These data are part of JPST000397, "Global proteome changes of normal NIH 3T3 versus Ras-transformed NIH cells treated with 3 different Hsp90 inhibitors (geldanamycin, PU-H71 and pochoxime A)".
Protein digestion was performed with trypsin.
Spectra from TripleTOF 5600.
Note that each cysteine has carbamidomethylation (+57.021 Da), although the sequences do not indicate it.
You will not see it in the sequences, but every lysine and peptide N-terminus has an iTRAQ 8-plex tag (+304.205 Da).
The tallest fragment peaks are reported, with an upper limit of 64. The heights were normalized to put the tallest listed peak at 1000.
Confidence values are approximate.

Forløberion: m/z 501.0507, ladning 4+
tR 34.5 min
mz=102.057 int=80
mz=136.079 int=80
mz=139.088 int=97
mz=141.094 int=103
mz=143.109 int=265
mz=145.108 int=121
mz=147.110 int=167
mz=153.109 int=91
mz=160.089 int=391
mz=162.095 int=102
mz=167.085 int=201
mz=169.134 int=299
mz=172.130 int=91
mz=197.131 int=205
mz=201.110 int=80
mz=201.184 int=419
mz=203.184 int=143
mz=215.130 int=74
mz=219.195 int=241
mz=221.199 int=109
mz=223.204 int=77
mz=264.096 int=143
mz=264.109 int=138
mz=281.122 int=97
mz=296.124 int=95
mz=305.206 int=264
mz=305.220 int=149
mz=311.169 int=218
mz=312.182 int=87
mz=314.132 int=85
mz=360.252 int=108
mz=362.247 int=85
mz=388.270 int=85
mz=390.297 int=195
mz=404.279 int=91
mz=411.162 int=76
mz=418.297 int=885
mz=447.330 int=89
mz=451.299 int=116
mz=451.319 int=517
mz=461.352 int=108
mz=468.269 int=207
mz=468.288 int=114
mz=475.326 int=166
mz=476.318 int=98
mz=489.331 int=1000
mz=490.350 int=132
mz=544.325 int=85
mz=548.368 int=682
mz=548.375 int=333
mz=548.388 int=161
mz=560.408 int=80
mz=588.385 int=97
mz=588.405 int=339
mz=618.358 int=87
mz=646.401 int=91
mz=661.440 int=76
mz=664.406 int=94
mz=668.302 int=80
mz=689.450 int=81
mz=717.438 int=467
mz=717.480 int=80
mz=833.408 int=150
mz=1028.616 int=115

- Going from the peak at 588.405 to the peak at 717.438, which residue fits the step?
  With a residue mass of 129.043, glutamate (E) matches the gap of 129.033.

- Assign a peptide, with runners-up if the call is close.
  {"IAVEPVNPSELPK": "very strong"}

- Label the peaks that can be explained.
  PSE-H2O internal (296.124), PVN internal (311.169), PSE internal (314.132), a1 (390.297), b1 (418.297), y1 (451.319), b2 (489.331), y2 (548.368), a3 (560.408), b3 (588.405), a4 (689.450), b4 (717.438)

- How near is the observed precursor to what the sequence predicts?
  The calculated m/z equals 501.0515; accordingly, the error equals -1.5 ppm.

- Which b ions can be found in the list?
  b1, b2, b3 and b4.

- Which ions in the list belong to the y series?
  y1 and y2.

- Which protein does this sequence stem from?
  116 kDa U5 small nuclear ribonucleoprotein component (Eftud2, O08810), residues 589 to 601.